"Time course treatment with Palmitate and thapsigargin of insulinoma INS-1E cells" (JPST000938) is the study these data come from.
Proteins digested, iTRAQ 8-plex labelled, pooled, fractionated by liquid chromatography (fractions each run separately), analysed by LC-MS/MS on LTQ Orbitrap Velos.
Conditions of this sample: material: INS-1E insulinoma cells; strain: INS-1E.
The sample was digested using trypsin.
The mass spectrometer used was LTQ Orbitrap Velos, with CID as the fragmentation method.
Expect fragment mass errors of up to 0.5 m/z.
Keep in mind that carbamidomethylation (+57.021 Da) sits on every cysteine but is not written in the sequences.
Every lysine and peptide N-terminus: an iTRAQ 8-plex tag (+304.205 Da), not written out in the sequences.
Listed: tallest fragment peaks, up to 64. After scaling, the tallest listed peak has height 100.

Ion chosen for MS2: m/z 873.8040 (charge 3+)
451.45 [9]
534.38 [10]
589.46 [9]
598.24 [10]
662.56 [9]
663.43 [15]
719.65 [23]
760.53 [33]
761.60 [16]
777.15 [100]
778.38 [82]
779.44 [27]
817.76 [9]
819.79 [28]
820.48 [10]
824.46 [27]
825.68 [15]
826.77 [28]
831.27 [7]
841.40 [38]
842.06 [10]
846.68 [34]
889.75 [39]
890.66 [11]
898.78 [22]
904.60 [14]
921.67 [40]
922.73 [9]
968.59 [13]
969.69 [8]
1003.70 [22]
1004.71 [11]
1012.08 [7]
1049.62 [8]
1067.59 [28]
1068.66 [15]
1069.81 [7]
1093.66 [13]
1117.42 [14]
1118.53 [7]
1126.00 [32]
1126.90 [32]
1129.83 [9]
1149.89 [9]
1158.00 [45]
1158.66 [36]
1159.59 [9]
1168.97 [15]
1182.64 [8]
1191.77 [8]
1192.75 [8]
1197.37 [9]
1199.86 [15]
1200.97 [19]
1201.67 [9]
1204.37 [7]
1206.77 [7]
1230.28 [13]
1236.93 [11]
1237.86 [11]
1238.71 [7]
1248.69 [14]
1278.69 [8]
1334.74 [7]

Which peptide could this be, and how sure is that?
- GTAEDGGKLDVGSPEM[+15.9949]K, very strong

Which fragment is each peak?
{"y1": 451.45, "y2": 598.24, "y4": 824.46, "y6": 968.59, "y7": 1067.59, "y8": 1182.64, "y12^2+": 921.67, "y16^2+": 1129.83, "b3": 534.38, "b4": 663.43, "b9^2+": 719.65, "b10^2+": 777.15, "b11^2+": 826.77, "b13^2+": 898.78, "y7-H2O": 1049.62, "y9-NH3": 1278.69, "b13-H2O^2+": 889.75, "y6 iso1": 969.69, "y7 iso1": 1068.66}

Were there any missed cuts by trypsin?
1; cleavage was missed after K8.

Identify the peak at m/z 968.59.
The ion observed at m/z 968.59 is y6. It represents the last 6 residues (GSPEMK), charge 1+.

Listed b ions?
b3, b4, b9, b10, b11 and b13.